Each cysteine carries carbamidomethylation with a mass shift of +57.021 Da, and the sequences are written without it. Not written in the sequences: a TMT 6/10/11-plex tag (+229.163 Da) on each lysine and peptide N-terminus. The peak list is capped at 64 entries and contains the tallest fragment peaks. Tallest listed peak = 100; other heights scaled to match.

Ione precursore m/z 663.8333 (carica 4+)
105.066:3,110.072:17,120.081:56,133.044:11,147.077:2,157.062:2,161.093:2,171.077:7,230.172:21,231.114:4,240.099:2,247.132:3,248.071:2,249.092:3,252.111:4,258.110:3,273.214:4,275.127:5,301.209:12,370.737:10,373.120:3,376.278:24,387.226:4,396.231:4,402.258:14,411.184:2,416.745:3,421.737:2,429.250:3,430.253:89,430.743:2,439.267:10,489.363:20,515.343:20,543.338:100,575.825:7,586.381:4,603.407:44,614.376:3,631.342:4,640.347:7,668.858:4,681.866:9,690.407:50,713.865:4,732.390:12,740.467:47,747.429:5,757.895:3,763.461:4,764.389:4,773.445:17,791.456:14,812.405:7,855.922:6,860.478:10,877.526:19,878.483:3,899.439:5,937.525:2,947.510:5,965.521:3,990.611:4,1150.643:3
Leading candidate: AEIFTSSCTM[+15.9949]ECLHHNLK [confident, 99%]
Molecular formula: C107[13C]8H184N28[15N]2O35S3
Calculated monoisotopic mass: 2651.2912 Da
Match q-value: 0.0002
Protein: Molybdopterin oxidoreductase (Dhaf_3471, B8FQ28)
Location: 50-67
Organism: Desulfitobacterium hafniense
Measured neutral mass: 2651.304 Da
Labelled peaks: y1+ +K (376.28); y2+ +L (489.36); y3+ +N (603.41); y4+ +H (740.47); y4++ (370.74); y5+ +H (877.53); y5++ (439.27); y6+ +L (990.61); y7+ +C (1150.64); y7++ (575.83); y8++ +E (640.35); y9++ +M[+15.9949] (713.87); y10++ +T (764.39); b1+ +A (301.21); b2+ +E (430.25); b3+ +I (543.34); b4+ +F (690.41); b5+ +T (791.46); b6+ +S (878.48); b7+ +S (965.52); y3-NH3+ (586.38); y8-H2O++ (631.34); y9-CH4SO++ (681.87); y10-CH4SO++ (732.39); b5-H2O+ (773.45); b6-H2O+ (860.48); b7-H2O+ (947.51); a1+ (273.21); a2+ (402.26); a3+ (515.34); a5+ (763.46); a7+ (937.53); internal HH-CO (247.13); internal SC (248.07); internal TM[+15.9949] (249.09); internal HN (252.11); internal HH (275.13); internal CLH (411.18); imm(H) (110.07); imm(F) (120.08); imm(C(cam)) (133.04); whole tag (230.17)

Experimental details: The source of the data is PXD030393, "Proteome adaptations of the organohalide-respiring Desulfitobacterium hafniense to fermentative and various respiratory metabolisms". This one is from Desulfitobacterium hafniense DCB-2. Recorded for this sample: strain: DCB-2; material: cells; extract: OFF-Gel peptide fraction; fraction: 07. Peptides were generated by digestion with trypsin. Data were collected with HCD fragmentation on Orbitrap Fusion Lumos.